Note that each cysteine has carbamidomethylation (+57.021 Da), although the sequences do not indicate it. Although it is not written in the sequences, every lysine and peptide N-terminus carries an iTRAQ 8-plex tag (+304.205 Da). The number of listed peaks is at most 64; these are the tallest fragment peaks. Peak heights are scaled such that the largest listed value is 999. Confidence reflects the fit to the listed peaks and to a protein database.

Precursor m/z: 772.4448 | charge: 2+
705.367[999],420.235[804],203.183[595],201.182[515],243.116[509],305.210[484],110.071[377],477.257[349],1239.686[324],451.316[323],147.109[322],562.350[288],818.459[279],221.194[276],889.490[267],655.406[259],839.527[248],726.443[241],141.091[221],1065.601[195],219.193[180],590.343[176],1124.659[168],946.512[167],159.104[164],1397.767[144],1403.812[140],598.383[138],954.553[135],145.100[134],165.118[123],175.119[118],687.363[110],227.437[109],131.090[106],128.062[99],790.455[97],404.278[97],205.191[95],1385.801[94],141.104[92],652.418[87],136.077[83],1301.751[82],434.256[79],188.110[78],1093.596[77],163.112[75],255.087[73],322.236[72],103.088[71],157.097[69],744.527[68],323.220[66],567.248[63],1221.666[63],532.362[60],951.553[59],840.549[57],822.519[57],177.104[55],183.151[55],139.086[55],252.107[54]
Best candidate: DGIDLAGFK (0.99)
Calculated monoisotopic mass: 1542.8867 Da; Precursor mass error: -7.6 ppm; Matched intensity: 46%; Cleavages seen: 8 of 8; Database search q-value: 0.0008; Neutral mass: 1542.875 Da; Stretches of unproven order: none
Explained peaks:
305.210,tag ion
420.235,b1
451.316,y1
477.257,b2
562.350,a3
590.343,b3
598.383,y2
655.406,y3
687.363,b4-H2O
705.367,b4
726.443,y4
790.455,a5
818.459,b5
839.527,y5
889.490,b6
946.512,b7
954.553,y6
1124.659,y8

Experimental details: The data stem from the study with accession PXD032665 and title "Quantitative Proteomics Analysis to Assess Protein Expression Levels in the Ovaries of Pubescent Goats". Sample from Capra hircus. Conditions of this sample: strain: Anhui white goat; material: ovary; itraq mix: prepubertal and pubertal ovaries. Protein cleavage by trypsin. The instrument used was Q Exactive HF.